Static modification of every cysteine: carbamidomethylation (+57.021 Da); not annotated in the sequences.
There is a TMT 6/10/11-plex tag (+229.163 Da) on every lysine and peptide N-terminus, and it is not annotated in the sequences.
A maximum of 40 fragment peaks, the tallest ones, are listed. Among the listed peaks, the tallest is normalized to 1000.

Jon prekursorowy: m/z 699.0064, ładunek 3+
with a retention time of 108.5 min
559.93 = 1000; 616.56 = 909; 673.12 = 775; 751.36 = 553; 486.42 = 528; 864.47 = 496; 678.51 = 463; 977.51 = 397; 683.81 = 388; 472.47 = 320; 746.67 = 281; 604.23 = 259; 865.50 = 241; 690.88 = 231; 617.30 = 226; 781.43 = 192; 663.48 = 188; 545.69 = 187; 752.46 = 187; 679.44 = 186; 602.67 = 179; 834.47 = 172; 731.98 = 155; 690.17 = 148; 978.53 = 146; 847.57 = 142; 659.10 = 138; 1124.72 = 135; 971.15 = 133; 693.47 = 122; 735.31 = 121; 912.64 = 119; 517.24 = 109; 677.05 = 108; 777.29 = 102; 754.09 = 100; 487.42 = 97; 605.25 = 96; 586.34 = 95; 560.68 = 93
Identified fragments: 486.42 b7++, 517.24 y5, 559.93 b8++, 604.23 y6, 616.56 b9++, 673.12 b10++, 731.98 y14++, 746.67 b11++, 751.36 y7, 752.46 y7 13C, 777.29 b5, 834.47 b6, 864.47 y8, 865.50 y8 13C, 912.64 b15++, 977.51 y9, 978.53 y9 13C, 1124.72 y10
ID: NCESGGHFIIFSGGMPR (confident)
PTMs: only the fixed ones
Molecular formula: C88[13C]4H140N25[15N]O26S2
Calculated mass: 2093.9978 Da
Mass error: -0.2 ppm
Explained intensity: 62%
Backbone bonds with an ion: 10 of 16
Observed mass: 2093.997 Da
Order not fixed by the main ion series: N1-E3, S4-G5, G13-M15, P16-R17

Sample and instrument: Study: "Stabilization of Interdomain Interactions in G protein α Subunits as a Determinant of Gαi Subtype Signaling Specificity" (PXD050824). This sample is of Homo sapiens origin. Digest: trypsin. Acquired on Orbitrap Fusion with CID. Fragment masses are of low resolution, good to about 0.5 m/z.